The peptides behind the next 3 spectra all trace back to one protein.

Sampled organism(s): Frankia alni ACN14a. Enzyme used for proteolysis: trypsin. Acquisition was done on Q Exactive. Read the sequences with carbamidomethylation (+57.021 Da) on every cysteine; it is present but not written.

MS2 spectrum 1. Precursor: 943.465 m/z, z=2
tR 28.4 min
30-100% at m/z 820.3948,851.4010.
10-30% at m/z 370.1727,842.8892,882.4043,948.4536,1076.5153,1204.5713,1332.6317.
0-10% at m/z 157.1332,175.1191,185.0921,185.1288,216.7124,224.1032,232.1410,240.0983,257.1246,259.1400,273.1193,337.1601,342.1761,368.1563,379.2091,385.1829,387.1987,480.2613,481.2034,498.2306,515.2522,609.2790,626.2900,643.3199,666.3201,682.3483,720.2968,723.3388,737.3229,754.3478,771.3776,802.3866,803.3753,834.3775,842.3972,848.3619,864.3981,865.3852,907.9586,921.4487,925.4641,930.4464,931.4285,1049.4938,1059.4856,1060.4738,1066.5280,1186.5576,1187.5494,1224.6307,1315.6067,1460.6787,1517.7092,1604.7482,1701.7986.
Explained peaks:
y1 +R 175.1191
y2 +G 232.1410
y3 +F 379.2091
y4 +T 480.2613
y6 +GE 666.3201
y7 +G 723.3388
y8 +P 820.3948
y9 +Q 948.4536
y10 +Q 1076.5153
y11 +Q 1204.5713
y12 +Q 1332.6317
y13 +Q 1460.6787
y14 +G 1517.7092
y15 +S 1604.7482
y16 +P 1701.7986
y16++ 851.4010
b2 +AL 185.1288
b7 682.3483
b10 +QQQ 1066.5280
y8-H2O 802.3866
y8-NH3 803.3753
y9-H2O 930.4464
y9-NH3 931.4285
y10-NH3 1059.4856
y11-H2O 1186.5576
y11-NH3 1187.5494
y12-NH3 1315.6067
y16-H2O++ 842.3972
y16-NH3++ 842.8892
b9-NH3 921.4487
b10-NH3 1049.4938
a2 157.1332
PS internal 185.0921
QQ internal 257.1246
SGQ internal 273.1193
PSGQ internal 370.1727
QQQ internal 385.1829
PSGQQ internal 498.2306
PSGQQQ internal 626.2900
Top hit: ALPSGQQQQQPGGETFGR (high)

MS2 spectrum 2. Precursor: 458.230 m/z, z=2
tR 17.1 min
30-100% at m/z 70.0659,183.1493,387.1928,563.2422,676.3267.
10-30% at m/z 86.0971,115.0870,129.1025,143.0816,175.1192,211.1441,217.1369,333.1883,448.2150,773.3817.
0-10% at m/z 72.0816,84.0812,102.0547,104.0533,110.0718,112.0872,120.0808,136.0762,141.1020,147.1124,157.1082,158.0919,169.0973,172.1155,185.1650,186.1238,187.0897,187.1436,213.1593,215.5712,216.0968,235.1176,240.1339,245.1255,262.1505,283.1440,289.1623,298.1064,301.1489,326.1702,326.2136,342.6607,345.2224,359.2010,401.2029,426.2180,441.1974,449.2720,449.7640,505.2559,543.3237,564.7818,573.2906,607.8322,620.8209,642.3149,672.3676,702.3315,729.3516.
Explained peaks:
y1 +R 175.1192
y2 +S 262.1505
y3 +A 333.1883
y4 +D 448.2150
y5 +D 563.2422
y6 +L 676.3267
y7 +P 773.3817
y7++ 387.1928
b2 +AA 143.0816
b3 +P 240.1339
y1-H2O 157.1082
y1-NH3 158.0919
y2-NH3 245.1255
y4-NH3++ 216.0968
a2 115.0870
AP-CO internal 141.1020
AP internal 169.0973
PL-CO internal 183.1493
PL internal 211.1441
PLD internal 326.1702
PLDD internal 441.1974
imm(P) 70.0659
imm(L/I) 86.0971
imm(R-NH3) 112.0872
Top hit: AAPLDDASR (high)

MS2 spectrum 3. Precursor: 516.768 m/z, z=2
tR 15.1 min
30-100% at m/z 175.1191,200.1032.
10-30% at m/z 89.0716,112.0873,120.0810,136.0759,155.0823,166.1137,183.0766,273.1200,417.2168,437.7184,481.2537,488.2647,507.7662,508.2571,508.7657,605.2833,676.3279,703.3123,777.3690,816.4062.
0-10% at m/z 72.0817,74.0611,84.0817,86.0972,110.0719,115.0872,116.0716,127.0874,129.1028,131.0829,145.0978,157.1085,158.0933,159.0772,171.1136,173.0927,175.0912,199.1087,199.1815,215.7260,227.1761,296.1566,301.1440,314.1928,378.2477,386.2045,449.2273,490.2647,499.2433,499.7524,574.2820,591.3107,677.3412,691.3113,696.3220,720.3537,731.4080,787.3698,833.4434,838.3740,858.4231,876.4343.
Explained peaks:
y1 +R 175.1191
y4 +EMR 591.3107
y4++ 296.1566
y5 +E 720.3537
y6 +L 833.4434
y6++ 417.2168
y7++ +Q 481.2537
b2 +AQ 200.1032
b7 858.4231
y1-H2O 157.1085
y1-NH3 158.0933
y2-NH3 314.1928
y4-NH3 574.2820
y5-NH3 703.3123
y6-NH3 816.4062
b2-NH3 183.0766
precursor-H2O++ 507.7662
precursor-NH3++ 508.2571
imm(L/I) 86.0972
imm(R-NH3) 112.0873
Top hit: AQLEEMRR (high)

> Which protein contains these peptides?
Bacterial proteasome activator (FRAAL6599, Q0RBG4).

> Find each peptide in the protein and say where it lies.
AAPLDDASR (78-86), AQLEEMRR (161-168), ALPSGQQQQQPGGETFGR (170-187).

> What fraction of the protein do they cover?
35 of 191 residues (18%).